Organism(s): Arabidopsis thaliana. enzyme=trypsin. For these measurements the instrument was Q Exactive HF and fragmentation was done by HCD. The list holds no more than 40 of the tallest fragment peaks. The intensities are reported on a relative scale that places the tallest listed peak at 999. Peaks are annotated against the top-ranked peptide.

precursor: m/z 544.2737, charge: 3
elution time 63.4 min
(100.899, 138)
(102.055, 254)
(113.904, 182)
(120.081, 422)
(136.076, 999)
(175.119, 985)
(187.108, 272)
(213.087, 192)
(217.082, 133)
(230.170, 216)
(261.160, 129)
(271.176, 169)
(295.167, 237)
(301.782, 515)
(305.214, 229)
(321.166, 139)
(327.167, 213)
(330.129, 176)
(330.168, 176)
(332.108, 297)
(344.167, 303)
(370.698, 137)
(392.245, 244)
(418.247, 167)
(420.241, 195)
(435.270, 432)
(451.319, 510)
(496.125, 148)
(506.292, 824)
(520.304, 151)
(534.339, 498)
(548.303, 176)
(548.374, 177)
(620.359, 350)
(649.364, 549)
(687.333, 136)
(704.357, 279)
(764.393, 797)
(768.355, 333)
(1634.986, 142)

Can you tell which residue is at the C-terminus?
Arginine, i.e. R.

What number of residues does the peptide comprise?
Residues: 11.

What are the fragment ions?
y1: 175.119
y3: 435.270
y4: 534.339
y5: 649.364
y6: 764.393
b1: 392.245
b2: 506.292
b4: 768.355
y2-17: 271.176
y3-17: 418.247
b4-64: 704.357
int(FL): 261.160
int(DVD): 330.129
immonium F: 120.081
tag ion: 305.214

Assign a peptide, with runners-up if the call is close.
(tmtpro)-SNM(ox)DVDDVFLR
Confidence in the match: confident, 99%

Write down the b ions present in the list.
b1, b2 and b4.

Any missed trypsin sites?
None were missed.